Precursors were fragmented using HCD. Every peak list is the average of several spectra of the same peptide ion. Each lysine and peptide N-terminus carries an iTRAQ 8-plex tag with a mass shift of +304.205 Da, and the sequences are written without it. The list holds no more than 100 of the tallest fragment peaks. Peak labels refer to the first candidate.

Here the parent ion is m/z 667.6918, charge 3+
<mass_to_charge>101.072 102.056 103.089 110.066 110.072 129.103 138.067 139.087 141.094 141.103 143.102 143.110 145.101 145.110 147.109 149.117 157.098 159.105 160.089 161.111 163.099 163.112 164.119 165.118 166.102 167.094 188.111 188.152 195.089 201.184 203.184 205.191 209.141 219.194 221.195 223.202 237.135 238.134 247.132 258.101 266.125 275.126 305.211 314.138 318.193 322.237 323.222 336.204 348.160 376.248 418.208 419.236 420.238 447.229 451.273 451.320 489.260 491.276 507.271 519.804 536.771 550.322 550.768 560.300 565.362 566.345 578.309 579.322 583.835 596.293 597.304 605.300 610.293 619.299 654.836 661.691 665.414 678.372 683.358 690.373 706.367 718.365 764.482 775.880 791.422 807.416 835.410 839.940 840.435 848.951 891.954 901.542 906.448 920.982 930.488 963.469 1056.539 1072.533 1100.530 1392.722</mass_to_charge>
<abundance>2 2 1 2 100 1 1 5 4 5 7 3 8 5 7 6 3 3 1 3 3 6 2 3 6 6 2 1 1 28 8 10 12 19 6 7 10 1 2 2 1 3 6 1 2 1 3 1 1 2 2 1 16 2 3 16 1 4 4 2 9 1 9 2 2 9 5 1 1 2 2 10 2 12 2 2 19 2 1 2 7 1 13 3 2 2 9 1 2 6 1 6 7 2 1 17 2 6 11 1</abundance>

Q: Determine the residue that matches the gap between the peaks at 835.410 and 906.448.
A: Difference 71.038, in line with alanine (A) (residue mass 71.037).

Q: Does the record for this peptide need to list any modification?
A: Nope.

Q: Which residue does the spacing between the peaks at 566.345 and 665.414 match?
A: The residue mass of valine (V) is 99.068, which matches the gap of 99.069.

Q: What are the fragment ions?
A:
y1 +K 451.320
y2 +D 566.345
y3 +V 665.414
y4 +V 764.482
y5 +H 901.542
y5²⁺ 451.273
y6²⁺ +H 519.804
y8²⁺ +AG 583.835
y12²⁺ 791.422
b1 +D 420.238
b2 +S 507.271
b3 +A 578.309
b4 +Q 706.367
b5 +E 835.410
b6 +A 906.448
b7 +G 963.469
b8 +H 1100.530
b8²⁺ 550.768
b9²⁺ +H 619.299
b11²⁺ +VV 718.365
b12²⁺ +D 775.880
b2-H2O 489.260
b3-H2O 560.300
b9-H2O²⁺ 610.293
a4 678.372
a5 807.416
a8 1072.533
p-H2O³⁺ 661.691
GH-CO internal 167.094
GH internal 195.089
HV-CO internal 209.141
HV internal 237.135
HH-CO internal 247.132
AGH internal 266.125
HH internal 275.126
HVV internal 336.204
imm. Q 101.072
imm. E 102.056
imm. H 110.072
tag ion 305.211
b3 iso1 579.322

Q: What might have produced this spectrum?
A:
#1 DSAQEAGHHVVDK (0.99)

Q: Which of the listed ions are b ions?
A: b1, b2, b3, b4, b5, b6, b7, b8, b9, b11 and b12.

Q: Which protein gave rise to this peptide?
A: Molybdenum cofactor biosynthesis protein B (moaB, P0AEZ9), residues 35 to 47.

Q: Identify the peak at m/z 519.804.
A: Ion: y6²⁺. m/z: 519.804. Corresponds to the last 6 residues (HHVVDK), charge 2+.

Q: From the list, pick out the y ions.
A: y1, y2, y3, y4, y5, y6, y8 and y12.